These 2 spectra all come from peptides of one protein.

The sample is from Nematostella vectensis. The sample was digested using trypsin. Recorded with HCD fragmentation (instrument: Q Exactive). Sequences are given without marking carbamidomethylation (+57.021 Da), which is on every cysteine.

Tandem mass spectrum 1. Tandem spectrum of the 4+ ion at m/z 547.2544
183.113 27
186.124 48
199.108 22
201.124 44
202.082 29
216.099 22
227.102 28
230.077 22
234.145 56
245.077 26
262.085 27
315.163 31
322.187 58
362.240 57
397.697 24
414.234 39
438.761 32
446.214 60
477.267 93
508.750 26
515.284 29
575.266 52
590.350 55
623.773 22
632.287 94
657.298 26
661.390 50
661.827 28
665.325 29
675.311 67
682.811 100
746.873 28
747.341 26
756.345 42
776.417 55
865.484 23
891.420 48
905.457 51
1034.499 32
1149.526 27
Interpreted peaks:
- y2, 234.15
- y3, 362.24
- y4, 477.27
- y5, 590.35
- y6, 661.39
- y7, 776.42
- y8, 905.46
- y9, 1034.50
- y10, 1149.53
- y10++, 575.27
- y11++, 632.29
- y12++, 682.81
- y13++, 756.35
- b2, 186.12
- b3, 315.16
- b4, 414.23
- b5, 515.28
- b6, 675.31
- y9-H2O++, 508.75
- y11-NH3++, 623.77
- y13-H2O++, 747.34
- b4-NH3++, 199.11
- b6-H2O, 657.30
- int VT-H2O, 183.11
- int VT, 201.12
- int ND-CO, 202.08
- int TN, 216.10
- int ND, 230.08
- int DE, 245.08
- int TC, 262.09
Peptide call: GKEVTCFTNDEEDAIDKSK
Probability correct: 0.99

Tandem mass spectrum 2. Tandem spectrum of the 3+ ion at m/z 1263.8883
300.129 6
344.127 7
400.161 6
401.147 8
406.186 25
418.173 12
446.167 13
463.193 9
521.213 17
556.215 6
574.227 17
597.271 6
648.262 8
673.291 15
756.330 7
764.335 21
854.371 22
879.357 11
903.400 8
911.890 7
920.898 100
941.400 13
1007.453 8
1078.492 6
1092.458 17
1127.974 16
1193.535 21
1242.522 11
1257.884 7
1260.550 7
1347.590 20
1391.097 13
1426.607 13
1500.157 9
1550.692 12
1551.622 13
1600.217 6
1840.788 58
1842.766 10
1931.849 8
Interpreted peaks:
- y3, 406.19
- y4, 521.21
- y6, 764.34
- y7, 879.36
- y8, 1007.45
- y9++, 597.27
- y15, 1840.79
- y15++, 920.90
- y18++, 1092.46
- y19++, 1127.97
- y22++, 1242.52
- y24++, 1347.59
- y25++, 1391.10
- y26++, 1426.61
- y27++, 1500.16
- y29++, 1600.22
- b3, 300.13
- b4, 463.19
- y15-H2O++, 911.89
- b4-NH3, 446.17
- b5-NH3, 574.23
- b6-NH3, 673.29
- b10-H2O, 1078.49
- b19-H2O, 1931.85
- precursor-H2O+++, 1257.88
- int PMD, 344.13
- int MDPG, 401.15
- int PGSYQD, 648.26
Peptide call: QNGYQVTFASPLGGDAPMDPGSYQDWKDKDDACR
Probability correct: 0.99

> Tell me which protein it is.
DJ-1/PfpI domain-containing protein (NEMVEDRAFT_v1g231045, A7SWG9).

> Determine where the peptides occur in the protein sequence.
QNGYQVTFASPLGGDAPMDPGSYQDWKDKDDACR (37-70), GKEVTCFTNDEEDAIDKSK (147-165).

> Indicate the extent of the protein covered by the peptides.
Coverage by residue: 53 of 222 (24%).